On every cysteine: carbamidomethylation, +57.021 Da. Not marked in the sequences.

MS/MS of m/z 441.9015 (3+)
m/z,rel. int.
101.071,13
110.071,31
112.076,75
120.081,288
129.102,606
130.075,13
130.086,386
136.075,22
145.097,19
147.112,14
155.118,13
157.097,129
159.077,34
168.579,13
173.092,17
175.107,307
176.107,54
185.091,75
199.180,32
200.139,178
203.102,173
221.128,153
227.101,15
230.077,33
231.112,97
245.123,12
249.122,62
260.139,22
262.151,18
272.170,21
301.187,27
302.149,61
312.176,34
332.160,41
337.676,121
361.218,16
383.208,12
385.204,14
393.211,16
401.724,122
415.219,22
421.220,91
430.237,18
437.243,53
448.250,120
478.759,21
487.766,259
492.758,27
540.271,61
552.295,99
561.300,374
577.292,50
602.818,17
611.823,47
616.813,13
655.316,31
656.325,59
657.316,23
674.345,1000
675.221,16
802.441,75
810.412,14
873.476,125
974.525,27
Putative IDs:
#1 TTFTAKPESVSR (prob. 0.99)
Mods: none
Mass error: -0.3 ppm
Matched intensity: 67%
Backbone bonds with an ion: 10 of 11
Residues the ladder does not order: S11-R12
Ions assigned:
  120.081 Imm-F
  145.097 TA-CO internal
  173.092 TA internal
  175.107 a2
  185.091 b2-H2O
  200.139 AK internal
  203.102 b2
  221.128 TF-CO internal
  227.101 PE internal
  231.112 TF-H2O internal
  245.123 y2-NH3
  249.122 TF internal
  262.151 y2
  301.187 TAK internal
  332.160 b3-H2O
  337.676 y6²⁺
  361.218 y3
  393.211 y7-NH3²⁺
  401.724 y7²⁺
  430.237 y4-H2O
  437.243 y8²⁺
  448.250 y4
  478.759 y9-H2O²⁺
  487.766 y9²⁺
  552.295 y10-H2O²⁺
  561.300 y10²⁺
  577.292 y5
  602.818 y11-H2O²⁺
  611.823 y11²⁺
  657.316 y6-NH3
  674.345 y6
  802.441 y7
  873.476 y8
  974.525 y9

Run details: Sample details: organism: Loripes orbiculatus with symbionts (Candidatus Thiodiazotropha taylori, Shewanella sp.); material: gill tissue; setting: intertidal seagrass sediment. The sample was digested using trypsin. The peptide ions were fragmented by HCD; the mass spectrometer was Q Exactive HF.